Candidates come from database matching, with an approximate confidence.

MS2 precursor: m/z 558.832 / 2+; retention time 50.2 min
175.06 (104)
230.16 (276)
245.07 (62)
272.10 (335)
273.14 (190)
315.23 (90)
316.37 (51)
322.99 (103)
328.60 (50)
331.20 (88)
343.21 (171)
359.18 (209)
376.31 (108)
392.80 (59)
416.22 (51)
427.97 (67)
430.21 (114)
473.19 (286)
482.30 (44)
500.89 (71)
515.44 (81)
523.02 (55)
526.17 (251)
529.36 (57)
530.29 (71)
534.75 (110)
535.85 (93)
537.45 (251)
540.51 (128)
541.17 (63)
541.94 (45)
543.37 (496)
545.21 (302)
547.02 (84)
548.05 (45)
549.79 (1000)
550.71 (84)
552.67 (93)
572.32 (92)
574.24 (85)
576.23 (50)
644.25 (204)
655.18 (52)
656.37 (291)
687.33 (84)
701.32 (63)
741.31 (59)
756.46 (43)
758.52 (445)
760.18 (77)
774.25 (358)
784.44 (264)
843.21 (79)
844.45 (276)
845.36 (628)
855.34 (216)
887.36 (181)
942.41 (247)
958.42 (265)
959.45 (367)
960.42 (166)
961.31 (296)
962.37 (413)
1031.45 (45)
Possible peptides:
1. (tmt)-EALLQASR (90%)
2. (tmt)-LTTVPNSR (5%)
More than one peptide fits the precursor and some of the fragments.
Chemical formula: C45[13C]4H86N13[15N]O15
Intensity explained: 36%
Cleavages seen: 7 of 7
Observed mass: 1115.649 Da
Fragment ions under the best match:
175.06 (104) <y1>
230.16 (276) <?>
245.07 (62) <y2-NH3>
272.10 (335) <?>
273.14 (190) <?>
315.23 (90) <y3-H2O>
316.37 (51) <?>
322.99 (103) <?>
328.60 (50) <?>
331.20 (88) <a1>
343.21 (171) <?>
359.18 (209) <b1>
376.31 (108) <?>
392.80 (59) <?>
416.22 (51) <?>
427.97 (67) <?>
430.21 (114) <b2>
473.19 (286) <?>
482.30 (44) <?>
500.89 (71) <?>
515.44 (81) <a3>
523.02 (55) <?>
526.17 (251) <?>
529.36 (57) <?>
530.29 (71) <?>
534.75 (110) <?>
535.85 (93) <?>
537.45 (251) <?>
540.51 (128) <?>
541.17 (63) <?>
541.94 (45) <?>
543.37 (496) <b3>
545.21 (302) <?>
547.02 (84) <?>
548.05 (45) <?>
549.79 (1000) <parent-H2O^2>
550.71 (84) <?>
552.67 (93) <?>
572.32 (92) <?>
574.24 (85) <y5>
576.23 (50) <?>
644.25 (204) <?>
655.18 (52) <?>
656.37 (291) <b4>
687.33 (84) <y6>
701.32 (63) <?>
741.31 (59) <y7-NH3>
756.46 (43) <a5>
758.52 (445) <y7>
760.18 (77) <?>
774.25 (358) <?>
784.44 (264) <b5>
843.21 (79) <?>
844.45 (276) <?>
845.36 (628) <?>
855.34 (216) <b6>
887.36 (181) <?>
942.41 (247) <b7>
958.42 (265) <?>
959.45 (367) <?>
960.42 (166) <?>
961.31 (296) <?>
962.37 (413) <?>
1031.45 (45) <?>

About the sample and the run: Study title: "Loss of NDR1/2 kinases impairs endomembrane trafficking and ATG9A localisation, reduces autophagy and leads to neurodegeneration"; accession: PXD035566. The sample was obtained from Mus musculus. Enzyme used for proteolysis: trypsin. Setup: Orbitrap Eclipse, CID. Expect fragment mass errors of up to 0.5 m/z.